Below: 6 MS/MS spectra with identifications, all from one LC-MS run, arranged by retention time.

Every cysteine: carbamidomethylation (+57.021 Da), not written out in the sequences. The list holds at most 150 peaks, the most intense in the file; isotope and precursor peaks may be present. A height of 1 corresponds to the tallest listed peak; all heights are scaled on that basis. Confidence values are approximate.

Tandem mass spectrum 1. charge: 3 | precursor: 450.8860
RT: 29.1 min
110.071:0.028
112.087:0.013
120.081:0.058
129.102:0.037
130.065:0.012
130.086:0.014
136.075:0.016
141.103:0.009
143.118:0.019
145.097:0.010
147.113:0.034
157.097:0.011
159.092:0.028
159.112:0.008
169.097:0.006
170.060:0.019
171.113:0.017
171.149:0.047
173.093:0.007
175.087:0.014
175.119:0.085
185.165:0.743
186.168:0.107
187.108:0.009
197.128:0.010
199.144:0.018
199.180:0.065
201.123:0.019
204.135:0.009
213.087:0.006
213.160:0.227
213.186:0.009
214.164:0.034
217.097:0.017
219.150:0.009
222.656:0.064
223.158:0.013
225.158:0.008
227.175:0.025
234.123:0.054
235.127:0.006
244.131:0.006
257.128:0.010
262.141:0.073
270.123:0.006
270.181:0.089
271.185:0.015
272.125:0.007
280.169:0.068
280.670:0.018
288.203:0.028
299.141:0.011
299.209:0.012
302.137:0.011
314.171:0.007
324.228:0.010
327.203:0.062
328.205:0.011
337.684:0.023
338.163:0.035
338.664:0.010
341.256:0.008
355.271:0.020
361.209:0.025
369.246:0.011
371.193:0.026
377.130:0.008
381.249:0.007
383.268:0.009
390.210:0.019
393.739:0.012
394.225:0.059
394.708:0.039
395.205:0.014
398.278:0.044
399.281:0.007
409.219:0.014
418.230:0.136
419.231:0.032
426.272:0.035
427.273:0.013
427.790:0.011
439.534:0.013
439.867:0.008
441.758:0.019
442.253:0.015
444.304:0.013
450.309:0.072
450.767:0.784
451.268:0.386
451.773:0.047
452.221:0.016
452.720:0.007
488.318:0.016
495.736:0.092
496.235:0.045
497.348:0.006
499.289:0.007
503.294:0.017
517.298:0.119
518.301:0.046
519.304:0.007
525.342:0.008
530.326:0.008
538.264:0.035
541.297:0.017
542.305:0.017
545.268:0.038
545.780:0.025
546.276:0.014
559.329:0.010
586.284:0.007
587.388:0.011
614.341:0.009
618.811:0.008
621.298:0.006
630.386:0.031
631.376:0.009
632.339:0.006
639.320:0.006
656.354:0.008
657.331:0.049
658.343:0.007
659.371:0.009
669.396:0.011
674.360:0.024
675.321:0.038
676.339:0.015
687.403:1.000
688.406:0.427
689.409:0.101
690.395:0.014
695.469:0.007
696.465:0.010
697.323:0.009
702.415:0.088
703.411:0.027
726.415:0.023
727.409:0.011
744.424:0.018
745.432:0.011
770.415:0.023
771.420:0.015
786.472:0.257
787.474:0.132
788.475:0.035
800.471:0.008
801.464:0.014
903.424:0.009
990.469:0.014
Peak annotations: 110.071 -> immonium H | 112.087 -> immonium R-NH3 | 120.081 -> immonium F | 136.075 -> immonium Y | 175.119 -> y1 | 234.123 -> a2 | 235.127 -> a2 isotope | 338.163 -> y5++ | 338.664 -> y5++ isotope | 394.708 -> y6++ | 409.219 -> y3 | 495.736 -> y8++ | 496.235 -> y8++ isotope | 538.264 -> y4 | 545.268 -> y9++ | 618.811 -> y10++ | 675.321 -> y5 | 676.339 -> b6 | 903.424 -> y7 | 990.469 -> y8
Best match: NFVSDLHEYAR
Chance of being right: 0.90

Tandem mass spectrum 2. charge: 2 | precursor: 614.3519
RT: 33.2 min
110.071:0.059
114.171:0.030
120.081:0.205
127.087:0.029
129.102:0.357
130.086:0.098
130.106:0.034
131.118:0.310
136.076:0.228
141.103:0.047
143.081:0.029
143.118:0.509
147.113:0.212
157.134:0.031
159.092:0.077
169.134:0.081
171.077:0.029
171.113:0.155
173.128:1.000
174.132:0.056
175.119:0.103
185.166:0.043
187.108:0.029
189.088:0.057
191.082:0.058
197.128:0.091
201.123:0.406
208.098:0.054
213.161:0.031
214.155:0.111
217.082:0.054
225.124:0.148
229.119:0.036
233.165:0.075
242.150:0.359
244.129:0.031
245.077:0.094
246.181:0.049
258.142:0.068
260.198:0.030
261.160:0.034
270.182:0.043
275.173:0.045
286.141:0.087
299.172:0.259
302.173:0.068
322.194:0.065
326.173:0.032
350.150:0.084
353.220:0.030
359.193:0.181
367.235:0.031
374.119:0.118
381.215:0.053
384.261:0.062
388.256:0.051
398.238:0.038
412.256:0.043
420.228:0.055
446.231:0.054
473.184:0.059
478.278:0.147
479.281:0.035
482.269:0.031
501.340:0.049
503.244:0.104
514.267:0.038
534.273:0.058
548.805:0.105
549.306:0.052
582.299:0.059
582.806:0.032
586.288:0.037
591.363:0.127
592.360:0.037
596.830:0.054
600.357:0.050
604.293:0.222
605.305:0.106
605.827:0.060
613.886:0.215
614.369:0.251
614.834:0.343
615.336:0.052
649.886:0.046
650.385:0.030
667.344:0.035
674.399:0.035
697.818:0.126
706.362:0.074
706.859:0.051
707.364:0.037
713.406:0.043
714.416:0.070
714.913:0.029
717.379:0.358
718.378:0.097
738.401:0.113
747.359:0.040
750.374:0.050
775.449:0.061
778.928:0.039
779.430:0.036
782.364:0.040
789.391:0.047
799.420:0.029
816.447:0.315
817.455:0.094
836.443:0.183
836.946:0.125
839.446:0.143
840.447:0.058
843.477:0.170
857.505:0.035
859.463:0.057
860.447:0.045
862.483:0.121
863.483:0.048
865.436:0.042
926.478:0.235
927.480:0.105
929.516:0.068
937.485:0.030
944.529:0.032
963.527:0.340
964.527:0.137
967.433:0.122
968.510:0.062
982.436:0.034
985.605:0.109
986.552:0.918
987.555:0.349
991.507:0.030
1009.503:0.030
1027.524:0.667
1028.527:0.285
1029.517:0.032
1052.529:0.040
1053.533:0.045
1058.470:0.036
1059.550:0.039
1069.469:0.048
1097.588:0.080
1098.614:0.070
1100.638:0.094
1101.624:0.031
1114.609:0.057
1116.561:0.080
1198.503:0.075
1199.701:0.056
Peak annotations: 129.102 -> y1-H2O | 130.086 -> y1-NH3 | 130.106 -> y1-H2O isotope | 147.113 -> y1 | 214.155 -> a2 | 225.124 -> b2-NH3 | 242.150 -> b2 | 244.129 -> y2-H2O | 270.182 -> int. GLV | 299.172 -> b3 | 359.193 -> y3 | 384.261 -> a4 | 398.238 -> int. QGLV | 412.256 -> b4 | 503.244 -> y5 | 548.805 -> y11-H2O++ | 549.306 -> y11-H2O++ isotope | 586.288 -> y6-H2O | 604.293 -> y6 | 717.379 -> y7 | 718.378 -> y7 isotope | 799.420 -> y8-NH3 | 816.447 -> y8 | 817.455 -> y8 isotope | 986.552 -> y10 | 987.555 -> y10 isotope | 1097.588 -> y11-NH3 | 1114.609 -> y11
Best match: LQGLVLTGSPDK
Chance of being right: 0.99
Probable second peptide in the scan: TVTSTM[Oxidation]LGVFR, charge 2, m/z 614.33; its peaks: 175.119 -> y1 | 201.123 -> b2 | 302.173 -> b3 | 478.278 -> y4 | 591.363 -> y5 | 738.401 -> y6 | 750.374 -> b7 | 839.446 -> y7 | 926.478 -> y8 | 1027.524 -> y9 | 1053.533 -> b10

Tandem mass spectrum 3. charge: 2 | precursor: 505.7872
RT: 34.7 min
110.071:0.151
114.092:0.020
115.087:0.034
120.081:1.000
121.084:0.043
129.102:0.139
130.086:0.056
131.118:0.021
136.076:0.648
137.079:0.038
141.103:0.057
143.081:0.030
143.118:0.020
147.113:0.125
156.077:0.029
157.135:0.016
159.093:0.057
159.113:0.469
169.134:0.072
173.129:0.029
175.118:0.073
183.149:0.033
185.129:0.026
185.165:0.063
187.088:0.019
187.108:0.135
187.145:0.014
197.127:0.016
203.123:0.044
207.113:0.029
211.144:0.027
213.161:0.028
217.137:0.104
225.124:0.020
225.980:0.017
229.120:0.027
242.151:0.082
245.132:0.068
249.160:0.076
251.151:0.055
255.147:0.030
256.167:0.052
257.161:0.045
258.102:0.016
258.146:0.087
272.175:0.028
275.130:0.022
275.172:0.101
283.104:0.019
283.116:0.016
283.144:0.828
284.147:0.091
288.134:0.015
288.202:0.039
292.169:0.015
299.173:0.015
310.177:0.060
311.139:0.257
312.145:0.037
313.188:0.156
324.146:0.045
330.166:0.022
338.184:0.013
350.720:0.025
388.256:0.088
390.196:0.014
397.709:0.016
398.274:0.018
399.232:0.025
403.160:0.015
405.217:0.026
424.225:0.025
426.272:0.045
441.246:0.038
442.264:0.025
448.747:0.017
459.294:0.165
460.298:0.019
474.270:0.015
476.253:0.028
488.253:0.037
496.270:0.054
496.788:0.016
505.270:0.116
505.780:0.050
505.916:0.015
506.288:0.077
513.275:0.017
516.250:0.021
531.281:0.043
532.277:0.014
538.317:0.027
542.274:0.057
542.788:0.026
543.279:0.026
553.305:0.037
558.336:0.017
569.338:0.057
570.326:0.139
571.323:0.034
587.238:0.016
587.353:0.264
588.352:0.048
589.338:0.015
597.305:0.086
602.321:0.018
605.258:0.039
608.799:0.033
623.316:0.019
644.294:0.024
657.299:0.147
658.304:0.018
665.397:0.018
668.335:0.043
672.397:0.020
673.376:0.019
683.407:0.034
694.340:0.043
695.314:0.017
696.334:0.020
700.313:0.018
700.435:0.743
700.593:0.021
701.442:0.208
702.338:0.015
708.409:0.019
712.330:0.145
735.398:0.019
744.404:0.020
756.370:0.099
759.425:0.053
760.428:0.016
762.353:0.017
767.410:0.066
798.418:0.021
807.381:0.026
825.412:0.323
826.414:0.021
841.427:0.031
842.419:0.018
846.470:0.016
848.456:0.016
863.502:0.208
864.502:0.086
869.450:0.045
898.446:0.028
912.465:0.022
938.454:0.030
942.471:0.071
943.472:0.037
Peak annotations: 120.081 -> immonium F | 121.084 -> immonium F isotope | 129.102 -> y1-H2O | 130.086 -> y1-NH3 | 136.076 -> immonium Y | 137.079 -> immonium Y isotope | 147.113 -> y1 | 157.135 -> int. AL-CO | 185.129 -> int. AL | 242.151 -> int. IQ | 257.161 -> y2-H2O | 258.146 -> y2-NH3 | 275.172 -> y2 | 283.144 -> a2 | 284.147 -> a2 isotope | 311.139 -> b2 | 312.145 -> b2 isotope | 313.188 -> int. IQA | 350.720 -> y6++ | 388.256 -> y3 | 424.225 -> b3 | 426.272 -> int. IQAL | 441.246 -> int. QALQ | 442.264 -> y4-NH3 | 459.294 -> y4 | 460.298 -> y4 isotope | 476.253 -> int. YIQA | 496.788 -> precursor-H2O++ | 570.326 -> y5-NH3 | 587.353 -> y5 | 588.352 -> y5 isotope | 623.316 -> b5 | 683.407 -> y6-NH3 | 700.435 -> y6 | 701.442 -> y6 isotope | 846.470 -> y7-NH3 | 863.502 -> y7 | 864.502 -> y7 isotope
Best match: FYIQALQK
Chance of being right: 0.99

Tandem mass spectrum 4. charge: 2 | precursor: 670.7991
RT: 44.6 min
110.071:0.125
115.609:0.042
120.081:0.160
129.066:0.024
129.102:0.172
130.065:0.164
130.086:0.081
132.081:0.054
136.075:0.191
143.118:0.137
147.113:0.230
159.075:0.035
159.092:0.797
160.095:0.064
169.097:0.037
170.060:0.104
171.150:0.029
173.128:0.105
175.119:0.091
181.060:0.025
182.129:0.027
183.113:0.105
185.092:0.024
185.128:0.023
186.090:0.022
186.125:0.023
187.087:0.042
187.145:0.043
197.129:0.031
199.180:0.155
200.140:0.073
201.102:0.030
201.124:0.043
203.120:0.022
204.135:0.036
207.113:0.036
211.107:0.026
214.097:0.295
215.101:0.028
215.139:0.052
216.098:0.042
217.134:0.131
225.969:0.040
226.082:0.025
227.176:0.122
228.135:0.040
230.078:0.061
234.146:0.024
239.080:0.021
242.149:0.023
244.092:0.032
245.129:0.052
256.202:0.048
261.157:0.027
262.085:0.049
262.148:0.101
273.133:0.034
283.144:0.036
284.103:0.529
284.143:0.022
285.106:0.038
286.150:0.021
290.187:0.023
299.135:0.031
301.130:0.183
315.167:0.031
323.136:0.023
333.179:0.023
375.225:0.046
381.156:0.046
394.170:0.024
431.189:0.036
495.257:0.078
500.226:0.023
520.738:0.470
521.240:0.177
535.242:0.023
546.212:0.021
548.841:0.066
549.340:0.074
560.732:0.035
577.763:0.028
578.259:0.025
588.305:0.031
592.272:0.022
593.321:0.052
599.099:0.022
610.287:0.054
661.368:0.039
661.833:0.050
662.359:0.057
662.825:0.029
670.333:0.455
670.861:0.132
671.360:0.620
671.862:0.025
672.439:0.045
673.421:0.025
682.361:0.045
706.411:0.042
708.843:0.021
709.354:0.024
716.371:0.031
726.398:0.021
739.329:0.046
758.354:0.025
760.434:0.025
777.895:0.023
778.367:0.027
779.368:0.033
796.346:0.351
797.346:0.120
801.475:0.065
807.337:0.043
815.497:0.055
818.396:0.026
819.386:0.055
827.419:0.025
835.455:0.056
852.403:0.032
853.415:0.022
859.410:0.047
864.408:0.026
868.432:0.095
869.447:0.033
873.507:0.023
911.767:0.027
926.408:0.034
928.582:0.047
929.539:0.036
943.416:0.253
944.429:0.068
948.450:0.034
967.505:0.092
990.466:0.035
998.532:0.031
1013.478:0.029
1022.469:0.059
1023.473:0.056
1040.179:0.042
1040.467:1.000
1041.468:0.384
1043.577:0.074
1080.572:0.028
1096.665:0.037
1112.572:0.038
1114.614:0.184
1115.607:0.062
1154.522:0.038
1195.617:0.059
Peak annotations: 120.081 -> immonium F | 129.102 -> y1-H2O | 130.086 -> y1-NH3 | 147.113 -> y1 | 159.092 -> immonium W | 160.095 -> immonium W isotope | 217.134 -> int. PF-CO | 230.078 -> int. DN | 234.146 -> y2 | 245.129 -> int. PF | 273.133 -> a2 | 284.103 -> b2-NH3 | 285.106 -> b2-NH3 isotope | 301.130 -> b2 | 381.156 -> b3-NH3 | 495.257 -> y4 | 520.738 -> y9++ | 521.240 -> y9++ isotope | 577.763 -> y10++ | 578.259 -> y10++ isotope | 592.272 -> y5-H2O | 610.287 -> y5 | 739.329 -> y6 | 796.346 -> y7 | 797.346 -> y7 isotope | 943.416 -> y8 | 1022.469 -> y9-H2O | 1023.473 -> y9-H2O isotope | 1040.467 -> y9 | 1041.468 -> y9 isotope | 1154.522 -> y10
Best match: WNPFGEDNFSK
Chance of being right: 0.99

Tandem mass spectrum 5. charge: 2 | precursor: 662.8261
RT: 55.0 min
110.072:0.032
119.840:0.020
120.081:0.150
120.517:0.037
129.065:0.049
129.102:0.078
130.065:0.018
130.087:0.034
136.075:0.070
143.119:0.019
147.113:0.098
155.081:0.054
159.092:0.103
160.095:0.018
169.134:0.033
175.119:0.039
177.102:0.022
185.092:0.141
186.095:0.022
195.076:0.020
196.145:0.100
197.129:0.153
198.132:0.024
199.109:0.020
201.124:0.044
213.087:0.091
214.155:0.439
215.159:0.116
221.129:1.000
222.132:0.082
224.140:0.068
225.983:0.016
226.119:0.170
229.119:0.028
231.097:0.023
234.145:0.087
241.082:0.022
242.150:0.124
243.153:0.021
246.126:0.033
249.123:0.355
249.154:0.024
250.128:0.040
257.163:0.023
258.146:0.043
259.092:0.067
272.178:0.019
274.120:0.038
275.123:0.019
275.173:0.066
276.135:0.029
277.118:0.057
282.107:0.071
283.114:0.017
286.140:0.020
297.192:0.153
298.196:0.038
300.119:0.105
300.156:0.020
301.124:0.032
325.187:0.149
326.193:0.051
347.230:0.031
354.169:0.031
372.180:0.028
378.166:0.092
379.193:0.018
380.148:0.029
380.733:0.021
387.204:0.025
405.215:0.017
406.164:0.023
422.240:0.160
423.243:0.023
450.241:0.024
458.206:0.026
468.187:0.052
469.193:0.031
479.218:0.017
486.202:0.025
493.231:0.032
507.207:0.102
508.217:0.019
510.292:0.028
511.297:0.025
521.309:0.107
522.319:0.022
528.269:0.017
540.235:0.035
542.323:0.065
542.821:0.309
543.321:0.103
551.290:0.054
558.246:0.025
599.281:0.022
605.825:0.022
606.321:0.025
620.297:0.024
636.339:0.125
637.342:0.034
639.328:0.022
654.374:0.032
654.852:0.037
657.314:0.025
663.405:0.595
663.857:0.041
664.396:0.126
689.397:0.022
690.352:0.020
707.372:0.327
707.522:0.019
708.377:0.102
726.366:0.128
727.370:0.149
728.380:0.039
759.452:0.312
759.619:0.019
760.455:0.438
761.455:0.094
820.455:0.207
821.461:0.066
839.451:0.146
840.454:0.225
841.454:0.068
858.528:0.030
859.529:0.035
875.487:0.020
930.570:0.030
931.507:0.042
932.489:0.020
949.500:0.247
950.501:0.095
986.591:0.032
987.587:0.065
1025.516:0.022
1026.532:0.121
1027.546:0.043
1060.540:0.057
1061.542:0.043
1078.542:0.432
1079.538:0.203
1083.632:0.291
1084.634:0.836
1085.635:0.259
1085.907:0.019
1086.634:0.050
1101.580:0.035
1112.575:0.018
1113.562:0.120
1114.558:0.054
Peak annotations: 129.102 -> y1-H2O | 130.087 -> y1-NH3 | 136.075 -> immonium Y | 147.113 -> y1 | 159.092 -> immonium W | 160.095 -> immonium W isotope | 185.092 -> a2 | 186.095 -> a2 isotope | 195.076 -> b2-H2O | 213.087 -> b2 | 234.145 -> y2 | 282.107 -> b3-H2O | 300.119 -> b3 | 301.124 -> b3 isotope | 347.230 -> y3 | 458.206 -> a4 | 468.187 -> b4-H2O | 469.193 -> b4-H2O isotope | 486.202 -> b4 | 510.292 -> y4 | 599.281 -> b5 | 639.328 -> y5 | 726.366 -> y6 | 839.451 -> y7 | 1112.575 -> y9
Best match: DPSWISEYISK
Chance of being right: 0.90

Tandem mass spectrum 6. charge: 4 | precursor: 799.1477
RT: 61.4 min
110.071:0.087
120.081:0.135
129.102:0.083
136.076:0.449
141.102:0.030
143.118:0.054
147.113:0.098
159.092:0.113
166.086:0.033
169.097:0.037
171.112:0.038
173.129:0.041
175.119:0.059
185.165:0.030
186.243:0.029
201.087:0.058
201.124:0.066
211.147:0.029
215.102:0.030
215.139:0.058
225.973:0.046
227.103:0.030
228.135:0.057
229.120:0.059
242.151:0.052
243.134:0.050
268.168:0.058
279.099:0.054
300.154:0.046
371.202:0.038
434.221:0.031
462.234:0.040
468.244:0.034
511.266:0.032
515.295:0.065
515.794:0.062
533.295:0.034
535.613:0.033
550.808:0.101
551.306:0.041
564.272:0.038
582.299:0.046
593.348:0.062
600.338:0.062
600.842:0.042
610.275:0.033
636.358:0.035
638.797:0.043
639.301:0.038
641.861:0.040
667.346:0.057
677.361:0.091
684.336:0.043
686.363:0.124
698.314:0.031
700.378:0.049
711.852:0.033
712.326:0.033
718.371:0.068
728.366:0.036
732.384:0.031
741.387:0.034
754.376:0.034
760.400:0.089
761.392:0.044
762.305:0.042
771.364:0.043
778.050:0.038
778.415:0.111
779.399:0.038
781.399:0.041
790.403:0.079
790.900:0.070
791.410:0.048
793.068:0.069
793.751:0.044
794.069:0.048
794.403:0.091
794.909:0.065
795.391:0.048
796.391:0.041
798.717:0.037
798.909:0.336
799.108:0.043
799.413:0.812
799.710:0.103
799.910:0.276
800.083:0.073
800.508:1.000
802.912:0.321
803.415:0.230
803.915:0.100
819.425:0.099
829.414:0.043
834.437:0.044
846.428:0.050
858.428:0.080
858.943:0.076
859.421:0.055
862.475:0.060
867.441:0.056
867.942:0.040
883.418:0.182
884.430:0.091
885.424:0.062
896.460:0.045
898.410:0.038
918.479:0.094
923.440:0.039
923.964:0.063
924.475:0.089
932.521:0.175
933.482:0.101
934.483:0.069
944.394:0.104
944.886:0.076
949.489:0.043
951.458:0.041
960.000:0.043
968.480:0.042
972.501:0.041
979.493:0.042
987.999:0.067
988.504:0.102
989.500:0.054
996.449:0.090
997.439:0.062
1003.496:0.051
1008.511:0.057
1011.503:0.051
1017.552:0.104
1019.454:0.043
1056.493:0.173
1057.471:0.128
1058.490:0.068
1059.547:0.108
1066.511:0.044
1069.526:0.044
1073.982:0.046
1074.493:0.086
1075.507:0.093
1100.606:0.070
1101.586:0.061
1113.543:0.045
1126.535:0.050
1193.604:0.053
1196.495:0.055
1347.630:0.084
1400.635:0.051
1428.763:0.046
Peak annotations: 110.071 -> immonium H | 129.102 -> y1-H2O | 136.076 -> immonium Y | 147.113 -> y1 | 242.151 -> int. GAL | 371.202 -> y3 | 462.234 -> b8-H2O++ | 535.613 -> y14+++ | 564.272 -> b5 | 610.275 -> b10++ | 638.797 -> b11++ | 639.301 -> b11++ isotope | 677.361 -> b6 | 732.384 -> y6-NH3 | 754.376 -> y13++ | 760.400 -> b7-H2O | 778.415 -> b7 | 794.403 -> y14-NH3++ | 794.909 -> y14-NH3++ isotope | 795.391 -> b14++ | 802.912 -> y14++ | 803.415 -> y14++ isotope | 803.915 -> y14++ 2nd isotope | 858.428 -> y15-H2O++ | 867.441 -> y15++ | 867.942 -> y15++ isotope | 923.964 -> y16++ | 979.493 -> y18-NH3++ | 987.999 -> y18++ | 988.504 -> y18++ isotope | 1056.493 -> b9 | 1069.526 -> y19++ | 1193.604 -> y10 | 1347.630 -> b12
Best match: HTLPDLTYDYGALEPSINAEIMQLHHSK
Chance of being right: 0.90

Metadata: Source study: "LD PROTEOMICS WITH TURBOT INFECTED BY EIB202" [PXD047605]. The sample analysed here came from Scophthalmus maximus. Experimental condition: material: liver lipid droplets; time: 48 hours post-injection; treatment: PBS injection (control). Digestion of the proteins employed trypsin. The instrument in this experiment was Q Exactive HF; ions were fragmented by HCD.